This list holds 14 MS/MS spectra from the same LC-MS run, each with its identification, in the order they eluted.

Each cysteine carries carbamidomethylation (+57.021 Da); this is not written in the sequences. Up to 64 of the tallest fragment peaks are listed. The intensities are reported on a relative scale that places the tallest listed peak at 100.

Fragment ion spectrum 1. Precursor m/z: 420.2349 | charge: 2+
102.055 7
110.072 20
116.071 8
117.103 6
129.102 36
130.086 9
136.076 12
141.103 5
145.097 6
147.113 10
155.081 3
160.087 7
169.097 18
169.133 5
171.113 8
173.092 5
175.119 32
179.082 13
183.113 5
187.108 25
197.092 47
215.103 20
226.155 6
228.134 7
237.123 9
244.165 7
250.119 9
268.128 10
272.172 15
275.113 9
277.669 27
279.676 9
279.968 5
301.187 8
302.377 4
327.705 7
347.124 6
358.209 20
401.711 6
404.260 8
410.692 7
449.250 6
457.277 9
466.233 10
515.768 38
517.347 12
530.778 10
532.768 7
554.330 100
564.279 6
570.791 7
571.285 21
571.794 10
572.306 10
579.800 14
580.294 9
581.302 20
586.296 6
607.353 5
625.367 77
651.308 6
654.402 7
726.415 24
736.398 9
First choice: (ac)-ATAPVGGPK
How sure: confident, 99%
Backbone bonds with an ion: 8 of 8
Explained peaks:
554.330 y6
625.367 y7
197.092 b2-H2O
129.102 y1-H2O
277.669 y6++
187.108 a2
726.415 y8
358.209 y4
215.103 b2
169.097 int(AP)
268.128 b3-H2O
147.113 y1
457.277 y5
130.086 y1-NH3
301.187 y3
244.165 y2
226.155 y2-H2O
145.097 int(TA-CO)
173.092 int(TA)
141.103 int(AP-CO)
155.081 int(GP)

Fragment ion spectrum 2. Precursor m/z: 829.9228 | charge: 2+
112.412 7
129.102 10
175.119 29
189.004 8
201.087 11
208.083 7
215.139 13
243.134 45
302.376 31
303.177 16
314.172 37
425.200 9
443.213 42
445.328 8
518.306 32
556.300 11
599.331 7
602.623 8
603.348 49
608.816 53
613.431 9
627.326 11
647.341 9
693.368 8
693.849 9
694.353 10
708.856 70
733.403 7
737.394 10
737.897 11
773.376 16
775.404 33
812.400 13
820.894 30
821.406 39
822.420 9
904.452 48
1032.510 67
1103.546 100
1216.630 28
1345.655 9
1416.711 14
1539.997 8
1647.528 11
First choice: LEAELAQEQESKQR
How sure: confident, 99%
Backbone bonds with an ion: 12 of 13
Explained peaks:
1103.546 y9
708.856 y12++
1032.510 y8
608.816 y10++
904.452 y7
243.134 b2
443.213 b4
821.406 precursor-NH3++
314.172 b3
775.404 y6
518.306 y4
175.119 y1
1216.630 y10
303.177 y2
773.376 y13++
1416.711 y12
215.139 a2
556.300 b5
627.326 b6
201.087 int(EA)
737.394 b7-H2O
425.200 b4-H2O
647.341 y5
1345.655 y11

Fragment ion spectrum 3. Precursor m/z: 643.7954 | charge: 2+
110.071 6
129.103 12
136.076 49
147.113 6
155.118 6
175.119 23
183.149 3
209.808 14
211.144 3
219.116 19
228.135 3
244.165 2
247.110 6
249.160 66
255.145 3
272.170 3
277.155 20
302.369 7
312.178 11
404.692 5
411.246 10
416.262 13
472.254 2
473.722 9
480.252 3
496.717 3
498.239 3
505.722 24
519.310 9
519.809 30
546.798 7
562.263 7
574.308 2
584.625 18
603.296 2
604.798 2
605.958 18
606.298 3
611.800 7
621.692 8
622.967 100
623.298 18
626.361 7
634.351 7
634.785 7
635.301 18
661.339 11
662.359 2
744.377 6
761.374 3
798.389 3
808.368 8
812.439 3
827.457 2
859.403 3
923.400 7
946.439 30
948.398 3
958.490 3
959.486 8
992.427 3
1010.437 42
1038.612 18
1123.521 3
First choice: YLSDM(ox)SYVHR
How sure: confident, 99%
Backbone bonds with an ion: 9 of 9
Explained peaks:
249.160 a2
136.076 immonium Y
1010.437 y8
946.439 y8-CH4SO
505.722 y8++
175.119 y1
277.155 b2
661.339 y5
312.178 y2
411.246 y3
473.722 y8-CH4SO++
808.368 y6
923.400 y7
611.800 precursor-CH4SO++
562.263 y9++
634.785 precursor-H2O++
744.377 y6-CH4SO
110.071 immonium H
404.692 y6++
859.403 y7-CH4SO
496.717 y8-H2O++
992.427 y8-H2O
1123.521 y9
574.308 y4

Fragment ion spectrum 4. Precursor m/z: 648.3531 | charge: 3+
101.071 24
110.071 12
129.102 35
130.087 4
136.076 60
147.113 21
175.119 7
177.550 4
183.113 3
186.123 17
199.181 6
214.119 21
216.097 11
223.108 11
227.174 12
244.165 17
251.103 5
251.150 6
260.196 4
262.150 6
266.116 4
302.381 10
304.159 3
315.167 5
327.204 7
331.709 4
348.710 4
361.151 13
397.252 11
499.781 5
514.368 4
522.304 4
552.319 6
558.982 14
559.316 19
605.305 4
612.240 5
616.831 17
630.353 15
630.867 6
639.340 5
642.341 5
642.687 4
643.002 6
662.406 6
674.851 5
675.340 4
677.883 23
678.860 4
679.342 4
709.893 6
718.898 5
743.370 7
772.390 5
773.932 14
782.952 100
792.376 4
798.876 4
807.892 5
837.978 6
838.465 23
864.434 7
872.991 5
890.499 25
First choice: YSQPLHEEIALHKHLK
How sure: confident, 99%
Backbone bonds with an ion: 8 of 15
Explained peaks:
782.952 y13++
136.076 immonium Y
129.102 y1-H2O
890.499 y15++
101.071 immonium Q
838.465 y14-NH3++
677.883 y11++
147.113 y1
361.151 b3-H2O
110.071 immonium H
216.097 int(SQ)
397.252 y3
223.108 a2
251.150 int(LH)
837.978 y14-H2O++
662.406 y5
251.103 b2
130.087 y1-NH3
642.687 precursor-NH3+++
260.196 y2
331.709 y5++
522.304 y13+++

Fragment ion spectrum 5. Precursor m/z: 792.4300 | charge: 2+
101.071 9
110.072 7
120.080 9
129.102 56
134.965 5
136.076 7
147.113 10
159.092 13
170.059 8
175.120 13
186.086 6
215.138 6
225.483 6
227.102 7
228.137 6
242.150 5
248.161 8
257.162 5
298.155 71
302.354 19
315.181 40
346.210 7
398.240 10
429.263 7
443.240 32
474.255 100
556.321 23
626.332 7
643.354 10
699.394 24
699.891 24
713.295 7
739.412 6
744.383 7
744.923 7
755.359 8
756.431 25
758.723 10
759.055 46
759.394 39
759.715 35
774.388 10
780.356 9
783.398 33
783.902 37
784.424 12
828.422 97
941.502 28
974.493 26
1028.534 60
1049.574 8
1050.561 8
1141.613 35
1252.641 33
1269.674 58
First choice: WKQLSLPQQEAQK
How sure: confident, 99%
Backbone bonds with an ion: 8 of 12
Explained peaks:
828.422 y7
298.155 b2-NH3
1028.534 y9
1269.674 y11
129.102 y1-H2O
315.181 b2
1141.613 y10
1252.641 y11-NH3
443.240 b3
941.502 y8
756.431 b6
699.891 y12++ isotope
699.394 y12++
556.321 b4
159.092 immonium W
643.354 b5
147.113 y1
101.071 immonium Q
346.210 y3
626.332 b5-NH3
739.412 b6-NH3
242.150 int(QL)
257.162 y2-H2O

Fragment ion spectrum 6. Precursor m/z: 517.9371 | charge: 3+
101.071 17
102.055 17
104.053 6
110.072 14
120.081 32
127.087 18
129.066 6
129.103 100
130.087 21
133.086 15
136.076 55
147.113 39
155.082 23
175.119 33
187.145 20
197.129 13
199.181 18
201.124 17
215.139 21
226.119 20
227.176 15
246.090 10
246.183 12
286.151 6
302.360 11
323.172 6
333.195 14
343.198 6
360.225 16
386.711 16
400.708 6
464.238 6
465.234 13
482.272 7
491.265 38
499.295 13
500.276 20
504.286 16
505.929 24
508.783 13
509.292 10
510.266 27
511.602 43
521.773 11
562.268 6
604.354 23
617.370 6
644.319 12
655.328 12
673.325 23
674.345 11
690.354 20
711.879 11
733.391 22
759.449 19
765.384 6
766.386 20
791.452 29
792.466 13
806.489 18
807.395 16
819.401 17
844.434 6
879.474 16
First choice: QLREYQELMNVK at M+1
How sure: fairly confident, 90%
Backbone bonds with an ion: 9 of 11
Explained peaks:
129.103 y1-H2O
136.076 immonium Y
511.602 precursor-H2O+++
147.113 y1
491.265 y4
510.266 b4-NH3
673.325 b5-NH3
604.354 y5
733.391 y6
130.087 y1-NH3
690.354 b5
101.071 a1
102.055 immonium E
360.225 y3
465.234 b7-H2O++
644.319 b10-H2O++
246.183 y2
655.328 y10++
711.879 y11++
521.773 b8-H2O++
509.292 b4-H2O
104.053 immonium M
343.198 y3-NH3
844.434 y7-NH3
400.708 b6-H2O++

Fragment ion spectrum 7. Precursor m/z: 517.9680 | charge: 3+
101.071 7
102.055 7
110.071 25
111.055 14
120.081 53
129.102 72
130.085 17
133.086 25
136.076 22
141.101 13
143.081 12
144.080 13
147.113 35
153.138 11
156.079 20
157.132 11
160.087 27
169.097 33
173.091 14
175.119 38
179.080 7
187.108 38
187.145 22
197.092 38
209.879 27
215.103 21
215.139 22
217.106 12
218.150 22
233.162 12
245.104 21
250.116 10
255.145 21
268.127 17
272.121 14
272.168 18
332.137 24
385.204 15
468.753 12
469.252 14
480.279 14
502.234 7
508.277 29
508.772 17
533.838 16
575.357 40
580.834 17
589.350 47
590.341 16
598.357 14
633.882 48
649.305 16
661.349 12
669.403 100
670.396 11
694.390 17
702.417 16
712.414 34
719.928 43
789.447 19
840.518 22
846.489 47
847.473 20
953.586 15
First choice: (ac)-ATAAELLKHPFLAK
How sure: confident, 99%
Backbone bonds with an ion: 11 of 13
Explained peaks:
669.403 y12++
129.102 y1-H2O
120.081 immonium F
633.882 y11++
589.350 y10-H2O++
719.928 y13++
575.357 y5
197.092 b2-H2O
187.108 a2
147.113 y1
712.414 y6
110.071 immonium H
840.518 y7
218.150 y2
215.103 b2
268.127 b3-H2O
130.085 y1-NH3
533.838 y9++
953.586 y8
173.091 int(TA)
598.357 y10++
143.081 int(AA)
102.055 immonium E

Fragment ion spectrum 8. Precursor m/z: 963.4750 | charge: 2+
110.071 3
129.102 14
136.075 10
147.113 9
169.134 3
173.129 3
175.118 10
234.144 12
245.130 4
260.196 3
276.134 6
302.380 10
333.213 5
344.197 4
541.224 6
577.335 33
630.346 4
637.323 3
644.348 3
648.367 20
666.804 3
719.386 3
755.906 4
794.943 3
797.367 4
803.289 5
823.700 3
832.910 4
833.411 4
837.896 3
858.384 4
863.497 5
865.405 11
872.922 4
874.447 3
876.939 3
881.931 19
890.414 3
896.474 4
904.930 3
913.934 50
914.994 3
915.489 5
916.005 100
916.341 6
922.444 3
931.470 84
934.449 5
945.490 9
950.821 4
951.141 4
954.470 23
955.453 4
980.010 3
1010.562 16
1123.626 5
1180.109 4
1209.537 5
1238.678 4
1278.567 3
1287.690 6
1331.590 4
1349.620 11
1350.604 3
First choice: VPNDDM(ox)DIFSKAPFVSK
How sure: fairly confident, 90%
Backbone bonds with an ion: 12 of 16
Explained peaks:
931.470 precursor-CH4SO++
913.934 y16++
577.335 y5
954.470 precursor-H2O++
648.367 y6
881.931 y16-CH4SO++
1010.562 y9
129.102 y1-H2O
234.144 y2
865.405 y15++
147.113 y1
541.224 b5
333.213 y3
803.289 b7
863.497 y8
833.411 y15-CH4SO++
797.367 b14++
344.197 int(PFV)
1331.590 b12-H2O
1238.678 y11
904.930 y16-H2O++
837.896 b15-H2O++
1278.567 b11
890.414 b16++
169.134 a2

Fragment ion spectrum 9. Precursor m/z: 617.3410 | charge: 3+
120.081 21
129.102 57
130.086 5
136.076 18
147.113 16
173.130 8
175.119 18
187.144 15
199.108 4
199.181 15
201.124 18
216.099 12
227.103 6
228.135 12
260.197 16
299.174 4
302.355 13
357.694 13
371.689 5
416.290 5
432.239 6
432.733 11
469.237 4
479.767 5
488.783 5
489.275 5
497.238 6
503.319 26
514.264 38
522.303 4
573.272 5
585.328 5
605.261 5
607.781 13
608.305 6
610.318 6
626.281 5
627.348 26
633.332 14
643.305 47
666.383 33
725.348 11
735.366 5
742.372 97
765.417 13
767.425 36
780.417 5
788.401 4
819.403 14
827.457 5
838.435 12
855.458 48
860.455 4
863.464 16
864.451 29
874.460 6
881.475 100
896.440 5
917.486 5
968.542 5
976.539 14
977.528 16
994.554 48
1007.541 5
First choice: DIKGDNVLINTYSGVLK at M+1
How sure: fairly confident, 90%
Backbone bonds with an ion: 10 of 16
Explained peaks:
881.475 y8
742.372 b7
129.102 y1-H2O
994.554 y9
855.458 b8
643.305 b6
767.425 y7
666.383 y6
864.451 y8-NH3
503.319 y5
201.124 a2
136.076 immonium Y
260.197 y2
977.528 y9-NH3
863.464 y8-H2O
147.113 y1
976.539 y9-H2O
838.435 b8-NH3
216.099 int(NT)
228.135 int(IN)
725.348 b7-NH3
432.239 y8-H2O++
488.783 y9-H2O++
827.457 a8
416.290 y4
626.281 b6-NH3
489.275 y9-NH3++
130.086 y1-NH3
968.542 b9
371.689 b7++
199.108 b4-NH3++

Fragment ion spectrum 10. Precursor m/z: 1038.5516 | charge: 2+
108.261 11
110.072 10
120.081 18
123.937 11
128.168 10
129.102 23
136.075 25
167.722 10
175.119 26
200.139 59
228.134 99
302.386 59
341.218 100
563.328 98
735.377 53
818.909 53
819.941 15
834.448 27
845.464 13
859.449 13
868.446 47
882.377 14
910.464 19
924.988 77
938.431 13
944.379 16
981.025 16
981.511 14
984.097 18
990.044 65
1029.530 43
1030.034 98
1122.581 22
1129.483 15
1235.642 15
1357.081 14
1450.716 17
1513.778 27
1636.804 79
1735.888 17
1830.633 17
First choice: NILVGENTLCKVGDFGLAR
How sure: confident, 99%
Backbone bonds with an ion: 11 of 18
Explained peaks:
341.218 b3
228.134 b2
563.328 y5
1030.034 precursor-NH3++
1636.804 y15
924.988 y17++
200.139 a2
818.909 y15++
735.377 y7
868.446 y16++
1029.530 precursor-H2O++
1513.778 b14
834.448 y8
175.119 y1
1122.581 y10
120.081 immonium F
1735.888 y16
1235.642 y11
981.511 y18++
859.449 b16++

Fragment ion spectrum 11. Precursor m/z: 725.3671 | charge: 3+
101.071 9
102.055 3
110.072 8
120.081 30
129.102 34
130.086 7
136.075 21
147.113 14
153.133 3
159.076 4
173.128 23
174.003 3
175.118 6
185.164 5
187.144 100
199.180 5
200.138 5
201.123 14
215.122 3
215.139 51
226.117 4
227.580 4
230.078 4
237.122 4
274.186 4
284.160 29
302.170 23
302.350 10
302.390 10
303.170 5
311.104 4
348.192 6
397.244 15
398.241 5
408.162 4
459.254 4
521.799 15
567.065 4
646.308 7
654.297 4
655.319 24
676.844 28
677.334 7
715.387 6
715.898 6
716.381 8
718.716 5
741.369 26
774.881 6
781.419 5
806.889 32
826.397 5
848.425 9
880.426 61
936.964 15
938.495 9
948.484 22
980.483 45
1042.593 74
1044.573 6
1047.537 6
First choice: TLSIFMEYM(ox)PGGSIKDQLK
How sure: fairly confident, 90%
Backbone bonds with an ion: 8 of 18
Explained peaks:
187.144 a2
1042.593 y10
880.426 y15++
215.139 b2
980.483 y17++
129.102 y1-H2O
806.889 y14++
120.081 immonium F
284.160 b3-H2O
676.844 y12++
741.369 y13++
173.128 int(LS-CO)
302.170 b3
948.484 y17-CH4SO++
136.075 immonium Y
936.964 y16++
521.799 y10++
397.244 b4-H2O
201.123 int(LS)
147.113 y1
101.071 immonium Q
848.425 y15-CH4SO++
130.086 y1-NH3
348.192 int(SIF)
408.162 int(FME)
311.104 int(YM(ox))
102.055 immonium E

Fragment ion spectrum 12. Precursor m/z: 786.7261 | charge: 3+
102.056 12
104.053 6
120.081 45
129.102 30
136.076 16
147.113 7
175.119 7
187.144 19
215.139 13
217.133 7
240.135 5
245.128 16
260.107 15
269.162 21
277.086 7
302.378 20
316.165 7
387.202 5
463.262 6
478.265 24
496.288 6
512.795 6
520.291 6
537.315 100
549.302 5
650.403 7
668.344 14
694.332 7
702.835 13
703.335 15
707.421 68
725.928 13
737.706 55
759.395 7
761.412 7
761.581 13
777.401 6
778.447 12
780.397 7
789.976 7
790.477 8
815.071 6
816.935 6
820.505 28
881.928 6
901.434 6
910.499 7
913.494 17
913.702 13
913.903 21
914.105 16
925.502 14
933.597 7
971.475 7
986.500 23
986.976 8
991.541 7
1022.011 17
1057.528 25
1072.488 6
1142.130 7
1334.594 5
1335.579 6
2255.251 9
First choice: FPAAGLEQEEFDVFTKAPFSK
How sure: confident, 99%
Backbone bonds with an ion: 12 of 20
Explained peaks:
737.706 y20+++
120.081 immonium F
129.102 y1-H2O
1057.528 y19++
478.265 y4
986.500 y17++
1022.011 y18++
245.128 b2
925.502 y8
668.344 b7-H2O
102.056 immonium E
778.447 y7
761.412 y7-NH3
147.113 y1
217.133 a2
316.165 b3
1072.488 b10
901.434 y15++
512.795 y9++
463.262 y8++
1334.594 b12
240.135 int(PAA)
549.302 y5
387.202 b4

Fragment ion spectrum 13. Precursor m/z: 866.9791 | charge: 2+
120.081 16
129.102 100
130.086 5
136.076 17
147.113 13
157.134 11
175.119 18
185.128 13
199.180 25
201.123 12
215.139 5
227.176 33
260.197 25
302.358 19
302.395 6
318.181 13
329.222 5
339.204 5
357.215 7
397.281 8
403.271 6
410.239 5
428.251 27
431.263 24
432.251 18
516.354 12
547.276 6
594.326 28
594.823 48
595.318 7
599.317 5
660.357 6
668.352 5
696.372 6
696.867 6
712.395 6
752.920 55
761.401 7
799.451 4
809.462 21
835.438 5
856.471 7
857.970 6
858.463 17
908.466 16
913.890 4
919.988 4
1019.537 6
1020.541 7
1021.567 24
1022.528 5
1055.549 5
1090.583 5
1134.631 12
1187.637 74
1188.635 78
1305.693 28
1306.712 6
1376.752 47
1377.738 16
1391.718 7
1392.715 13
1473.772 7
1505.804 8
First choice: DLKAGNILFTLDGDIK
How sure: confident, 99%
Backbone bonds with an ion: 13 of 15
Explained peaks:
129.102 y1-H2O
752.920 y14++
1376.752 y13
1305.693 y12
428.251 b4
260.197 y2
1021.567 y9
809.462 y15++
432.251 y4
858.463 precursor-NH3++
908.466 y8
120.081 immonium F
147.113 y1
1134.631 y10
201.123 a2
1473.772 b14
357.215 b3
761.401 y7
712.395 b7
857.970 precursor-H2O++
660.357 y6
547.276 y5
410.239 b4-H2O
599.317 b6
130.086 y1-NH3
339.204 b3-H2O
329.222 a3

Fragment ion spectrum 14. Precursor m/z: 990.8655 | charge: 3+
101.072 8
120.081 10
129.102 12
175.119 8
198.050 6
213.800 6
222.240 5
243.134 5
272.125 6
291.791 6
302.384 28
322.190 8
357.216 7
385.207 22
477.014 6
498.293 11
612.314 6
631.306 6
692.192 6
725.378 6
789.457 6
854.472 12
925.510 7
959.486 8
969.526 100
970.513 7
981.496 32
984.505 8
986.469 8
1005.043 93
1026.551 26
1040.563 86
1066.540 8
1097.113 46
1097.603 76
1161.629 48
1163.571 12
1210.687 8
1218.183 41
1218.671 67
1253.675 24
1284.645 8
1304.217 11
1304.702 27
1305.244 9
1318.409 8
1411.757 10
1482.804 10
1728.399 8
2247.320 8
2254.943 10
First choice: FSQTALELAAPTTFGSLDELAPPRPLAR at M+1
How sure: fairly confident, 90%
Backbone bonds with an ion: 10 of 27
Explained peaks:
969.526 y18++
1005.043 y19++
1040.563 y20++
1161.629 y22++
1097.113 y21++
1218.183 y23++
1253.675 y24++
385.207 int(ELAA)
1304.217 y25++
1411.757 y27++
120.081 immonium F
175.119 y1
101.072 immonium Q
631.306 b6-NH3
243.134 int(LE)

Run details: The sample was prepared from Homo sapiens. Recorded for this sample: material: cultured breast cancer cells. For digestion, trypsin was used. The fragmentation method was HCD.